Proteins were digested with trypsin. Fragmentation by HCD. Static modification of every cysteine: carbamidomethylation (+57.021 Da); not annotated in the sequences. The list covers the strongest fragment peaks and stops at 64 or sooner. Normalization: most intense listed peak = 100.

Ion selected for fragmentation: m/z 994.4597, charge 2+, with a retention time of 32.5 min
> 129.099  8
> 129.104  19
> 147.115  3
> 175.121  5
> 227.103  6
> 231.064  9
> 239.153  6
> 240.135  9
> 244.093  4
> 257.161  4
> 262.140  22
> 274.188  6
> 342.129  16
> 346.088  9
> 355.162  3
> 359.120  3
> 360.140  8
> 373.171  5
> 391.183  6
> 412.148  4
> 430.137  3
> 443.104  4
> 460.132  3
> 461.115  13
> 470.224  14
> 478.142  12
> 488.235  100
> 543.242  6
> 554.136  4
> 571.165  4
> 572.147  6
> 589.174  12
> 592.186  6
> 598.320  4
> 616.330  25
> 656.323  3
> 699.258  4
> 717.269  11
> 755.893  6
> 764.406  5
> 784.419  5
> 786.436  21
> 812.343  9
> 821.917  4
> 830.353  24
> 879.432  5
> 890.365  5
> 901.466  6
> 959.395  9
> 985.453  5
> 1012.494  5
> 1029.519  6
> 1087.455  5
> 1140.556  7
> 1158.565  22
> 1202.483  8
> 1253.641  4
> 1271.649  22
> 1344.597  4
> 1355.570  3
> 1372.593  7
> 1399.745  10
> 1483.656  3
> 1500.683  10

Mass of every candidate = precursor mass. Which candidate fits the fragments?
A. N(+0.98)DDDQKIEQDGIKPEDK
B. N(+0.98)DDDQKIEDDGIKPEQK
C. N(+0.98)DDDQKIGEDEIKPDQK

A

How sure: 0.99
Fragment ions:
* 488.24 = y4
* 616.33 = y5
* 830.35 = b7
* 262.14 = y2
* 1271.65 = y11
* 1158.57 = y10
* 786.44 = y7
* 342.13 = internal-PED
* 470.22 = y4-H2O
* 461.12 = b4
* 589.17 = b5
* 717.27 = b6
* 1500.68 = b13
* 1399.75 = y12
* 346.09 = b3
* 231.06 = b2
* 959.40 = b8
* 812.34 = b7-H2O
* 1202.48 = b10
* 1372.59 = b12
* 1140.56 = y10-H2O
* 1029.52 = y9
* 227.10 = internal-PE
* 572.15 = b5-NH3
* 755.89 = y13-NH3++
* 391.18 = y3
* 901.47 = y8
* 1087.46 = b9
* 373.17 = y3-H2O
* 985.45 = precursor-H2O++
* 764.41 = y13++
* 879.43 = y15++
* 1012.49 = y9-NH3
* 598.32 = y5-H2O
* 257.16 = internal-QK
* 821.92 = y14++
* 1344.60 = a12
* 699.26 = b6-H2O
* 244.09 = internal-DQ
* 571.17 = b5-H2O
* 1253.64 = y11-H2O
* 443.10 = b4-H2O
* 359.12 = internal-DDQ
* 147.12 = y1
* 1483.66 = b13-NH3
* 1355.57 = b12-NH3